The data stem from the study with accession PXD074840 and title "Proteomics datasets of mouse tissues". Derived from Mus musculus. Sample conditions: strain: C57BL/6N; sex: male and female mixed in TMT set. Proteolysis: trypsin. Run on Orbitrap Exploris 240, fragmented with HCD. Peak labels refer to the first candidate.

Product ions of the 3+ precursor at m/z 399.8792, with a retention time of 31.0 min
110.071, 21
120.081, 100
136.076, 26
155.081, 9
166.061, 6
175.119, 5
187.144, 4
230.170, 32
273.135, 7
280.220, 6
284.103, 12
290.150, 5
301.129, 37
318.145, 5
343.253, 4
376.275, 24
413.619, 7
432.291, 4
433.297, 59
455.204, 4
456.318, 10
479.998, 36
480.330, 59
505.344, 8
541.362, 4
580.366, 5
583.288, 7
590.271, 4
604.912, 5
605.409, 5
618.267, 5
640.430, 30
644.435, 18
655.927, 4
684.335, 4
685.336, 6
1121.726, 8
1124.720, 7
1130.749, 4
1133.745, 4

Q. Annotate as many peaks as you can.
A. y1 +K(tmt) 376.275 | y2 +G 433.297 | y3 +F 580.366 | b2 +YH 301.129 | b4 +PG 455.204 | b5 +Y 618.267 | a2 273.135 | a5 590.271 | int PG 155.081 | int PGY 318.145 | imm. H 110.071 | imm. F 120.081 | imm. Y 136.076 | cleaved tag 230.170

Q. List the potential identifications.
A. YHPGYFGK(tmt) (99%)

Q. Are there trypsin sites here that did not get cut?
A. None.

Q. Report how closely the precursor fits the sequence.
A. The calculated m/z equals 399.8800; accordingly, the error equals -2.0 ppm.

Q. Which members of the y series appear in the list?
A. y1, y2 and y3.

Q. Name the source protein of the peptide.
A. Large ribosomal subunit protein uL15 (Rpl27a, P14115), residues 48 to 55.